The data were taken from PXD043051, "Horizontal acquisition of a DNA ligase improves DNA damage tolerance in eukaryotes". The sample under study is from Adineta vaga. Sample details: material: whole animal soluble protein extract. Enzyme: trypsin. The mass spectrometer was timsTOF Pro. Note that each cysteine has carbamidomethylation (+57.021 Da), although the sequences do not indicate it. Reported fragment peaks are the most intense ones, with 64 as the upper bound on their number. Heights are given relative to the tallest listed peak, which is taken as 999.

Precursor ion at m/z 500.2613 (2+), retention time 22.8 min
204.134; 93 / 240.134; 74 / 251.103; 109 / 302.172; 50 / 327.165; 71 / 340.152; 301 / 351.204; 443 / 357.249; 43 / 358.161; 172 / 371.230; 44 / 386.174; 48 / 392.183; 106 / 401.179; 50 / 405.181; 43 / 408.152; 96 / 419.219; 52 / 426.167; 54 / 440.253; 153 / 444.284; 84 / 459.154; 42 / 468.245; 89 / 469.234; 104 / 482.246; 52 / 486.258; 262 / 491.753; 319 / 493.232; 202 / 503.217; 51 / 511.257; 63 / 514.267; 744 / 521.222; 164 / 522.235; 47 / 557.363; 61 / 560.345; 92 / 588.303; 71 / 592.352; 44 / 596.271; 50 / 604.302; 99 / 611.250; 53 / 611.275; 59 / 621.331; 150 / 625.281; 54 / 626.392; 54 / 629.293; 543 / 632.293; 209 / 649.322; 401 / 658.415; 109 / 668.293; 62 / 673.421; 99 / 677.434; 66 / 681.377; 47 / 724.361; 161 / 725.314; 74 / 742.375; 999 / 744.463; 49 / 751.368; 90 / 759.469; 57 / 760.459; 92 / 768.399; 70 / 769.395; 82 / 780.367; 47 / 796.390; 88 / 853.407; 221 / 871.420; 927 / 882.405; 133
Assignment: KELDYFGK
Confidence in the match: very high, 99%
Alternative assignments: none
Modifications: none | Elemental formula: C47H70N10O14 | Backbone bonds with an ion: 7 of 7 | Measured neutral mass: 998.508 Da
Matched peaks:
mz,ion
742.38,y6
871.42,y7
514.27,y4
629.29,y5
351.20,y3
649.32,b5
491.75,p-NH3(2+)
340.15,ELD-H2O internal
486.26,b4
853.41,b7
632.29,b5-NH3
358.16,ELD internal
521.22,ELDY internal
724.36,y6-H2O
392.18,LDY internal
469.23,b4-NH3
204.13,y2
468.25,b4-H2O
796.39,b6
240.13,b2-H2O
768.40,a6
426.17,DYF internal
371.23,b3